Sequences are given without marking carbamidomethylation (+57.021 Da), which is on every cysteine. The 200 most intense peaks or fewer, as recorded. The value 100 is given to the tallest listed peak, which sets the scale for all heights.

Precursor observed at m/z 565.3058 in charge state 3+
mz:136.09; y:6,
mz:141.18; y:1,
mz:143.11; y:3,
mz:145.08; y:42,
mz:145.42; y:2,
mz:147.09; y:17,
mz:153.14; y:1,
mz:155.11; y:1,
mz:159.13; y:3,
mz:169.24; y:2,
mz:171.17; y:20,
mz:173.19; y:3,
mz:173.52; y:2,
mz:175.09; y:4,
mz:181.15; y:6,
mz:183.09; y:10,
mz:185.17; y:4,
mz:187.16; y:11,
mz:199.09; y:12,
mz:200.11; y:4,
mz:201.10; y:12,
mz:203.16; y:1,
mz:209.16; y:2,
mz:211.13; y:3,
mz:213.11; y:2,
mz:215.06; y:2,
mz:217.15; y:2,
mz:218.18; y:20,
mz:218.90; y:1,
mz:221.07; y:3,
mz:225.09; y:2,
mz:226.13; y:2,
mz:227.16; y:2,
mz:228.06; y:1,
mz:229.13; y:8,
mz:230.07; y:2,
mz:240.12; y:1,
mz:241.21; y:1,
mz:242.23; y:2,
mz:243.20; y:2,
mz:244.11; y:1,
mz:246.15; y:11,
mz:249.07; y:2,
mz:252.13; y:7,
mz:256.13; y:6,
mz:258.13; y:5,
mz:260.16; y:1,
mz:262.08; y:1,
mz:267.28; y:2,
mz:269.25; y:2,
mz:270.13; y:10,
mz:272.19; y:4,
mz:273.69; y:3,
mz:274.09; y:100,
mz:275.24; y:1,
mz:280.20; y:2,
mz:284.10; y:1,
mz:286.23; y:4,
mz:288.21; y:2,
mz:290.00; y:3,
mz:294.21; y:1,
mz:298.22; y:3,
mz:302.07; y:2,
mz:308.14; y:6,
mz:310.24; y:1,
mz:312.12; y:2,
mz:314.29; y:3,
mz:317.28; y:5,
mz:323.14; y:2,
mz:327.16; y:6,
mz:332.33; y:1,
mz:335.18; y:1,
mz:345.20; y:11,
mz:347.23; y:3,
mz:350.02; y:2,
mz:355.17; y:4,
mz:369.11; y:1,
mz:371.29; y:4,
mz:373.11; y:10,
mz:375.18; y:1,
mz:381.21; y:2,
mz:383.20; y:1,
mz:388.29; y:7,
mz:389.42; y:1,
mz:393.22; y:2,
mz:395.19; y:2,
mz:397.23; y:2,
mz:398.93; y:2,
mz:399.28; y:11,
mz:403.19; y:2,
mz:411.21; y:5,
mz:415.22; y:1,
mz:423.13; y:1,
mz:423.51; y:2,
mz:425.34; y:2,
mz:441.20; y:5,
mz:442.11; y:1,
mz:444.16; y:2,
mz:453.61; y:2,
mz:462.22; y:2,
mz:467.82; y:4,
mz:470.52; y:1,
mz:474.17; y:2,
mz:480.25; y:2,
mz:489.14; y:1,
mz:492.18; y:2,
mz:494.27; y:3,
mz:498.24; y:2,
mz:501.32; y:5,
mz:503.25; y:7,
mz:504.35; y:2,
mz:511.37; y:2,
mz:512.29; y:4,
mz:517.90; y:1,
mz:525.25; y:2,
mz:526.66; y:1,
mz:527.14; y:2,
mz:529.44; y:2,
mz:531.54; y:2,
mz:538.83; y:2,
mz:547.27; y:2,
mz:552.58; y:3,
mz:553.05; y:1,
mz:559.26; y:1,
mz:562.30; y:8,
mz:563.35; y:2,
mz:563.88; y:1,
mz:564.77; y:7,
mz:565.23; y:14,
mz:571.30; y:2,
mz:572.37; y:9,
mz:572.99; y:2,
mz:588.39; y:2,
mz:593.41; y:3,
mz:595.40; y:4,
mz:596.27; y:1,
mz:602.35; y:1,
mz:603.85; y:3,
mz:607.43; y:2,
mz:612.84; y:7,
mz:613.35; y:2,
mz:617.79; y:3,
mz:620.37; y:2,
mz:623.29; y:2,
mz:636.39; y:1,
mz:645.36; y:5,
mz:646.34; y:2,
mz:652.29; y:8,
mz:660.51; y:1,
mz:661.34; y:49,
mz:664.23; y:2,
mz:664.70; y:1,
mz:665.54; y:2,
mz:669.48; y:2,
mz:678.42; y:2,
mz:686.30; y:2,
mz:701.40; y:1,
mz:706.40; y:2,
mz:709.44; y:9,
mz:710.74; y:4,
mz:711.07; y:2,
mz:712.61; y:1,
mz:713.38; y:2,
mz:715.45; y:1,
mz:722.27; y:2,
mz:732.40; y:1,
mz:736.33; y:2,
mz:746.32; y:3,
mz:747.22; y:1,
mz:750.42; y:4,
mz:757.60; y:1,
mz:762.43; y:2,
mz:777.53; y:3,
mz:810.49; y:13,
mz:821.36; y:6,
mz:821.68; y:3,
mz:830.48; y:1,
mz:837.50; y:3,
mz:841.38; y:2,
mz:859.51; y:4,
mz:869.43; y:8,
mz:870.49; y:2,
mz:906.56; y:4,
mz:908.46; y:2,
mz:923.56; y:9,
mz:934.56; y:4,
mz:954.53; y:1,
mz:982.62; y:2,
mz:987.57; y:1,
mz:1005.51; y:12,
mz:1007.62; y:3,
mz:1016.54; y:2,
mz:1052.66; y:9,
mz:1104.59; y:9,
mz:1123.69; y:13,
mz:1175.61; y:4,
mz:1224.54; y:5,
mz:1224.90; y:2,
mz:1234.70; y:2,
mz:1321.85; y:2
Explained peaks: y1 +K at 147.09, y2 +A at 218.18, y3 +V at 317.28, y4 +A at 388.29, y5 +I at 501.32, y6 +A at 572.37, y7 +H at 709.44, y8 +T at 810.49, y9 +L at 923.56, y10 +E at 1052.66, y11 +A at 1123.69, y12^2 +T at 612.84, y13^2 +P at 661.34, b2 +SG at 145.08, b3 +E at 274.09, b4 +V at 373.11, b4^2 at 187.16, y2-NH3 at 201.10, b3-H2O at 256.13, b11-H2O at 1104.59, b12-H2O at 1175.61, a3 at 246.15, a4 at 345.20, y4 13C at 389.42
Candidate: SGEVPTAELTHAIAVAK
Conf.: almost certain, 99%
Next best: n/a
PTMs: none | Calculated mass: 1692.9046 Da | Precursor mass error: -5.4 ppm | Intensity explained: 43% | Backbone bonds with an ion: 15 of 16 | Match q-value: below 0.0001 | Organism: Prymnesium parvum | Residues whose order the peaks leave open: S1-G2

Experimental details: Sample origin: Prymnesium parvum. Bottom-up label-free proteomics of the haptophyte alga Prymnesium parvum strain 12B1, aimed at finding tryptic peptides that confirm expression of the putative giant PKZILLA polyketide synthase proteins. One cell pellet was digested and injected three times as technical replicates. The proteins underwent trypsin digestion. Acquired on Orbitrap Fusion with HCD. Fragment masses are of low resolution, good to about 0.5 m/z.